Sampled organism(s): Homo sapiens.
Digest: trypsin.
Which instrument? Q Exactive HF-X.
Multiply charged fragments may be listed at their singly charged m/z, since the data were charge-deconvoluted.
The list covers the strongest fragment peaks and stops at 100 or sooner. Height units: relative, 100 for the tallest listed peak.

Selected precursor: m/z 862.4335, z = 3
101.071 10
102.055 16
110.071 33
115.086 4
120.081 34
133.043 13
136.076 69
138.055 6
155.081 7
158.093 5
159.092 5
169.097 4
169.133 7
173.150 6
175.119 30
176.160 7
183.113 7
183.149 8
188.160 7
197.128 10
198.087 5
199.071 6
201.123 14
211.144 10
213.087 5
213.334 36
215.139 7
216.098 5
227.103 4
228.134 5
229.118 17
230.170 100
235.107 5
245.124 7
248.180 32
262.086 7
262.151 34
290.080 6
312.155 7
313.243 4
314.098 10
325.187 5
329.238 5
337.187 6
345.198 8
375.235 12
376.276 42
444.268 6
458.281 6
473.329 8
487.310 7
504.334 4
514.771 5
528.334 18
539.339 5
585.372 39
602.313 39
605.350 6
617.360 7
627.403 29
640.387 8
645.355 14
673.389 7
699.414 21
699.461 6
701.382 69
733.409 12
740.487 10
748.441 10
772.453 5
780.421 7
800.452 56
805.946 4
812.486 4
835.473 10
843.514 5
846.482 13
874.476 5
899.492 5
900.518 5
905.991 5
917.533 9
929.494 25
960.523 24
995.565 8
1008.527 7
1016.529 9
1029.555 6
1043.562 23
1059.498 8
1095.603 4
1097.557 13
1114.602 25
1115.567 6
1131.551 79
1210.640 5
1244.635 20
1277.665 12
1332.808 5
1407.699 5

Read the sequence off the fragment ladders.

Given a precursor m/z of 862.4335 and a charge of 3+, the neutral mass equals 2584.279 Da.

y series | from C-terminus | start H2O + H+ (19.018):
y1 175.119: +156.101 = R
y2 262.151: +87.032 = S
y3 375.235: +113.084 = L/I
y5 585.372: +210.137 = a gap that fits L/I + P (order open)
y6 699.414: +114.042 = N
y7 846.482: +147.068 = F
y8 960.523: +114.041 = N
From the last y ion to the intact peptide (MH+): 1624.76 = a gap of unknown composition

Beginning at a proton (1.007), read the b ions from the N-terminus:
b(n) 602.313: +601.306 = a mass that would fit W + W, after taking off the terminal +229.16
b(n) 701.382: +99.069 = V
b(n) 800.452: +99.070 = V
b(n) 929.494: +129.042 = E
b(n) 1016.529: +87.035 = S
b(n) 1131.551: +115.022 = D
b(n) 1244.635: +113.084 = L/I
b(n) 1407.699: +163.064 = Y

Given the precursor mass, the b ion at 1407.699 and the y ion at 960.523 break bonds that are 218.07 apart: a gap that fits A + M(+15.99), or M + S (order open)

That gives (601.306 Da)VVESDLY(218.07 Da)NFN(210.137 Da)LSR; these steps do not settle the rest. Read L as L or I.

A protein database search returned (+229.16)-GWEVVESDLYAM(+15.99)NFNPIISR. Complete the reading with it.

(+229.16)-GWE weighs 601.306, for the gap of 601.306.
AM(+15.99) weighs 218.073, for the gap of 218.07.
PI weighs 210.137, for the gap of 210.137.
Total: 2584.283 Da calculated, 2584.279 Da from the precursor.

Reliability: 0.99
Explained peaks: 175.119 (y1); 262.151 (y2); 375.235 (y3); 585.372 (y5); 699.414 (y6); 846.482 (y7); 960.523 (y8); 602.313 (b3); 701.382 (b4); 800.452 (b5); 929.494 (b6); 1016.529 (b7); 1131.551 (b8); 1244.635 (b9); 1407.699 (b10); 158.093 (y1-17); 245.124 (y2-17); 1043.562 (y9-64); 1114.602 (y10-64); 1277.665 (y11-64); 673.389 (a4); 772.453 (a5); 183.113 (internal IS-18); 183.149 (internal PI-28); 201.123 (internal IS); 211.144 (internal PI); 229.118 (internal EV); 235.107 (internal YA); 262.086 (internal M(+15.99)N); 325.187 (internal NPI); 102.055 (E immonium); 120.081 (F immonium); 136.076 (Y immonium); 159.092 (W immonium); 230.170 (intact tag)